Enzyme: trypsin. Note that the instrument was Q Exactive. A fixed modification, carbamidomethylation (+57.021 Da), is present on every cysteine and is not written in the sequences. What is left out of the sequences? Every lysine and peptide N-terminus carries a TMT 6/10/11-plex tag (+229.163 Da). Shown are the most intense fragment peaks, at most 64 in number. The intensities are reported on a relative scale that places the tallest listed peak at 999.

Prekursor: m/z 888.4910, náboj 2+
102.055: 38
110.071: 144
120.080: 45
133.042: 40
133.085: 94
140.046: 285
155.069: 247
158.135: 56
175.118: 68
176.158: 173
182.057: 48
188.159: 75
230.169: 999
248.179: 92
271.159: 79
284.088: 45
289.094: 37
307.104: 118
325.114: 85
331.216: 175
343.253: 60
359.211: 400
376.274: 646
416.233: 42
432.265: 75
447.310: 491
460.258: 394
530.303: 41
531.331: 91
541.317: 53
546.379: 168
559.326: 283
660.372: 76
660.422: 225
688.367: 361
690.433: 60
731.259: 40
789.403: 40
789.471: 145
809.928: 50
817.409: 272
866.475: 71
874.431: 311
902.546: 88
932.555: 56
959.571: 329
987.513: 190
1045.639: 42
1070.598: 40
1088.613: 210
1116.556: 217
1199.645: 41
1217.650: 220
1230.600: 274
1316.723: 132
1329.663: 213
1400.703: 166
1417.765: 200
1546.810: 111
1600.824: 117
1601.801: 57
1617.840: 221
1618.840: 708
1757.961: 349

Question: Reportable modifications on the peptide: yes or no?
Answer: No, none.

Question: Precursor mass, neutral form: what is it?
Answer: 1774.967 Da = 2 × (m/z − 1.00728).

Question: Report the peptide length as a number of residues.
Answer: The peptide is 12 residues long.

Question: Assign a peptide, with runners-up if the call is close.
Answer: ETVEEGLENVAK (0.99)

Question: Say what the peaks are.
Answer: 230.169 cleaved tag; 376.274 y1; 447.310 y2; 359.211 b1; 460.258 b2; 688.367 b4; 959.571 y7; 874.431 b6; 559.326 b3; 1230.600 b9; 817.409 b5; 660.422 y4; 1217.650 y9; 1116.556 b8; 1329.663 b10; 1088.613 y8; 1417.765 y11; 987.513 b7; 331.216 a1; 546.379 y3; 1400.703 b11; 1316.723 y10; 531.331 a3; 902.546 y6; 660.372 a4; 432.265 a2; 541.317 b3-H2O; 1199.645 y9-H2O; 1070.598 y8-H2O; 102.055 Imm-E

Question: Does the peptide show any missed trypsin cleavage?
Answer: The peptide contains none.

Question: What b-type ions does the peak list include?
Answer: b1, b2, b3, b4, b5, b6, b7, b8, b9, b10 and b11.